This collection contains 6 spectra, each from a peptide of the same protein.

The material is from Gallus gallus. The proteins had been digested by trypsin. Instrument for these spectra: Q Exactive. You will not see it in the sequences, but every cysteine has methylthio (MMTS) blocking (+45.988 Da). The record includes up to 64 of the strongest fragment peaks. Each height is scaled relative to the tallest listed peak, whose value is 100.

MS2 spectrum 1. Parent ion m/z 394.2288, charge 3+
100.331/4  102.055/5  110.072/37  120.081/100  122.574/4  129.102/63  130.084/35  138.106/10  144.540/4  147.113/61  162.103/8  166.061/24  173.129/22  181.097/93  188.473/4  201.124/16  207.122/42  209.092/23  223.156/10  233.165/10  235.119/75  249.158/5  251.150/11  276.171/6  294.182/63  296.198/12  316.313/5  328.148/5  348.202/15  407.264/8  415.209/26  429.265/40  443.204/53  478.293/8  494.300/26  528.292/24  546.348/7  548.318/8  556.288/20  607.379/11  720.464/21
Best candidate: EPPHLLSLFK
Estimated confidence: 99%
Matched peaks: 102.055 (a1), 110.072 (imm H), 120.081 (imm F), 129.102 (y1-H2O), 130.084 (y1-NH3), 147.113 (y1), 173.129 (int. LS-CO), 201.124 (int. LS), 207.122 (int. PH-CO), 209.092 (b2-H2O), 223.156 (int. HL-CO), 235.119 (int. PH), 251.150 (int. HL), 276.171 (y2-H2O), 294.182 (y2), 348.202 (int. PHL), 407.264 (y3), 429.265 (y7++), 443.204 (b4-H2O), 494.300 (y4), 548.318 (int. PHLLS), 556.288 (b5-H2O), 607.379 (y5), 720.464 (y6)

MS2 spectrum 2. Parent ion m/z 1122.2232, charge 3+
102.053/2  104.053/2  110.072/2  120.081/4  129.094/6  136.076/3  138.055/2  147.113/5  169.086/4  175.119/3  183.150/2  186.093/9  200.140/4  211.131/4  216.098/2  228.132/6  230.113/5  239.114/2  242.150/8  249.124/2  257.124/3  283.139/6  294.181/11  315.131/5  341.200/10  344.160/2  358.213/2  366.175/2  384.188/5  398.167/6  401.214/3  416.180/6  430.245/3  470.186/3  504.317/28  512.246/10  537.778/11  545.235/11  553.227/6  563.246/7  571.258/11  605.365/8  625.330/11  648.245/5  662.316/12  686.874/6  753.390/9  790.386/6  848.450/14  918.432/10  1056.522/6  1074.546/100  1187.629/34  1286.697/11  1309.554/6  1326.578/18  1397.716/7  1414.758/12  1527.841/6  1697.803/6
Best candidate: NAETFVQQMNYPANTQIQVLPEGGETPIFK
Estimated confidence: 99%
Matched peaks: 104.053 (imm M), 120.081 (imm F), 136.076 (imm Y), 147.113 (y1), 200.140 (int. VQ-CO), 216.098 (int. NT), 228.132 (int. VQ), 230.113 (int. TQ), 242.150 (int. QI), 249.124 (int. TF), 257.124 (int. QQ), 283.139 (int. PAN), 294.181 (y2), 315.131 (b3), 358.213 (int. PIF), 384.188 (int. PANT), 398.167 (b4-H2O), 416.180 (b4), 470.186 (int. PEGGE), 504.317 (y4), 512.246 (int. PANTQ), 537.778 (y10++), 545.235 (b5-H2O), 563.246 (b5), 605.365 (y5), 625.330 (int. PANTQI), 662.316 (b6), 848.450 (y8), 918.432 (b8), 1074.546 (y10), 1187.629 (y11), 1286.697 (y12), 1309.554 (b11-NH3), 1326.578 (b11), 1414.758 (y13), 1527.841 (y14)

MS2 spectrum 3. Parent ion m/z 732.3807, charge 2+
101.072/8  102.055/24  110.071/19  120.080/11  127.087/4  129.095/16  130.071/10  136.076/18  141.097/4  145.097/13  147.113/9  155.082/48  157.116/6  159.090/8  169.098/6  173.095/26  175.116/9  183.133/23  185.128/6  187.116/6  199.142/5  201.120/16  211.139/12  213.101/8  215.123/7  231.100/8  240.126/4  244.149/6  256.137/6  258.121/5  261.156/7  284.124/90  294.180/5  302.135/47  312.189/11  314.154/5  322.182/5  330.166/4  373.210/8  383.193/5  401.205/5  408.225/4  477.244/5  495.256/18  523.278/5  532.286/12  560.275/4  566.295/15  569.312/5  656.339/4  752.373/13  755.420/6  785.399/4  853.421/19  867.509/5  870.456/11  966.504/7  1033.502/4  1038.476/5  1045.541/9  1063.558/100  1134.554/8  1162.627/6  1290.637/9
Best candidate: ATEVPLTWASFNK
Estimated confidence: 99%
Matched peaks: 102.055 (imm E), 120.080 (imm F), 145.097 (a2), 147.113 (y1), 155.082 (b2-H2O), 159.090 (imm W), 231.100 (int. TE), 261.156 (y2), 284.124 (b3-H2O), 302.135 (b3), 330.166 (int. TEV), 373.210 (a4), 383.193 (b4-H2O), 401.205 (b4), 408.225 (y3), 477.244 (y4-H2O), 495.256 (y4), 523.278 (y9-H2O++), 532.286 (y9++), 566.295 (y5), 569.312 (int. PLTWA), 656.339 (int. PLTWAS), 752.373 (y6), 853.421 (y7), 966.504 (y8), 1045.541 (y9-H2O), 1063.558 (y9), 1162.627 (y10)

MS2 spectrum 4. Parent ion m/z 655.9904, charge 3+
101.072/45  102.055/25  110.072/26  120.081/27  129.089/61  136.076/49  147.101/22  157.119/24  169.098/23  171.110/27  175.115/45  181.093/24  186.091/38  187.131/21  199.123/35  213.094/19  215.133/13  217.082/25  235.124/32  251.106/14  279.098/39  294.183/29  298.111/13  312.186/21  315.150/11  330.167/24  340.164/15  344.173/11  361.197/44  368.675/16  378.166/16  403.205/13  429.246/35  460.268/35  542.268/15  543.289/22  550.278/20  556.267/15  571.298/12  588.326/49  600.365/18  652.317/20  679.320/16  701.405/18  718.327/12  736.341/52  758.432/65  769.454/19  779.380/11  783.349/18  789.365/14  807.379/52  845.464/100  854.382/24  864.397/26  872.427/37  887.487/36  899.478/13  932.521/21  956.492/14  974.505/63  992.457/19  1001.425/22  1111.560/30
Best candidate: HPPAFEGAGQESGLQVWR
Estimated confidence: 99%
Matched peaks: 101.072 (imm Q), 102.055 (imm E), 110.072 (imm H), 120.081 (imm F), 169.098 (int. PA), 217.082 (int. ES), 340.164 (b6++), 344.173 (y2-NH3), 361.197 (y2), 368.675 (b7++), 403.205 (b4), 460.268 (y3), 550.278 (b5), 571.298 (y4-NH3), 588.326 (y4), 679.320 (b6), 701.405 (y5), 718.327 (b7-H2O), 736.341 (b7), 758.432 (y6), 779.380 (a8), 789.365 (b8-H2O), 807.379 (b8), 845.464 (y7), 864.397 (b9), 956.492 (y8-H2O), 974.505 (y8), 992.457 (b10)
Looks chimeric with: YDVYLINPQGK/2 at m/z 655.34, with 279.098 (b2), 378.166 (b3), 429.246 (y4), 543.289 (y5), 769.454 (y7), 932.521 (y8)

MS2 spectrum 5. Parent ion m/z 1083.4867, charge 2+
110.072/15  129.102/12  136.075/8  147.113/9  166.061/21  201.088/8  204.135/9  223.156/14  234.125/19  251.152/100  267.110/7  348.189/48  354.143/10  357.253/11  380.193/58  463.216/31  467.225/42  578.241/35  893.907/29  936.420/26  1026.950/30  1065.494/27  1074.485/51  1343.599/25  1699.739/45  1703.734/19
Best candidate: LHESPQMAAQHNMIDDGSGK
Estimated confidence: 99%
Matched peaks: 110.072 (imm H), 129.102 (y1-H2O), 147.113 (y1), 204.135 (y2), 223.156 (a2), 251.152 (b2), 267.110 (int. HE), 348.189 (y4), 354.143 (int. HES), 380.193 (b3), 463.216 (y5), 467.225 (b4), 578.241 (y6), 893.907 (y17++), 936.420 (y9), 1026.950 (y19++), 1074.485 (parent-H2O++), 1343.599 (y13), 1699.739 (y16)

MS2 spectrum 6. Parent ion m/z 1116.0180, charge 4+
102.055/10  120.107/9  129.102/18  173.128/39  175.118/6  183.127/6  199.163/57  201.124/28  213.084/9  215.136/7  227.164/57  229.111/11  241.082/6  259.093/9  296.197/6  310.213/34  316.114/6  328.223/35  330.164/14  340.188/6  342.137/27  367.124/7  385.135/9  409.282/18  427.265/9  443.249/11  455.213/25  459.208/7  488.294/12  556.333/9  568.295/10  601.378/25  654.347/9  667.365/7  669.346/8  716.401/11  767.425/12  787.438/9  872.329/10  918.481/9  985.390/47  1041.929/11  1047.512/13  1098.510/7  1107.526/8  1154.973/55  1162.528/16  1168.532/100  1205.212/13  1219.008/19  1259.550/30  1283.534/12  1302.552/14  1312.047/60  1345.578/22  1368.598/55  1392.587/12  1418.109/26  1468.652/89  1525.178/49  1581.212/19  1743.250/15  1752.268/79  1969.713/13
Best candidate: LITVEEGSEPDELITVLGEKPELPECSDDDDEMADIANRK
Estimated confidence: 99%
Matched peaks: 102.055 (imm E), 129.102 (y1-H2O), 173.128 (int. TV-CO), 201.124 (int. TV), 213.084 (int. PD), 215.136 (int. IT), 241.082 (int. EE-H2O), 259.093 (int. EE), 310.213 (b3-H2O), 316.114 (int. EEG), 328.223 (b3), 330.164 (int. TVE), 340.188 (int. PEL), 409.282 (b4-H2O), 443.249 (int. ITVE), 455.213 (int. PDEL), 459.208 (int. TVEE), 488.294 (y4), 556.333 (b5), 568.295 (int. PDELI), 601.378 (y5), 667.365 (b6-H2O), 669.346 (int. PDELIT), 716.401 (y6), 787.438 (y7), 872.329 (y15++), 918.481 (y8), 985.390 (y17++), 1041.929 (y18++), 1047.512 (y9), 1154.973 (y20++), 1168.532 (y31+++), 1219.008 (y21++), 1259.550 (y34+++), 1283.534 (y22++), 1312.047 (y23++), 1345.578 (y36+++), 1368.598 (y24++), 1392.587 (y12), 1418.109 (y25++), 1468.652 (y26++), 1525.178 (y27++), 1752.268 (y31++)

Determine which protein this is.
Scinderin (SCIN, Q5ZIV9).

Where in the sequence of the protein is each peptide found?
HPPAFEGAGQESGLQVWR (6-23), ATEVPLTWASFNK (150-162), LITVEEGSEPDELITVLGEKPELPECSDDDDEMADIANRK (208-247), NAETFVQQMNYPANTQIQVLPEGGETPIFK (312-341), LHESPQMAAQHNMIDDGSGK (378-397), EPPHLLSLFK (478-487).

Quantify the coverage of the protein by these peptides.
18% (131 of 717 residues).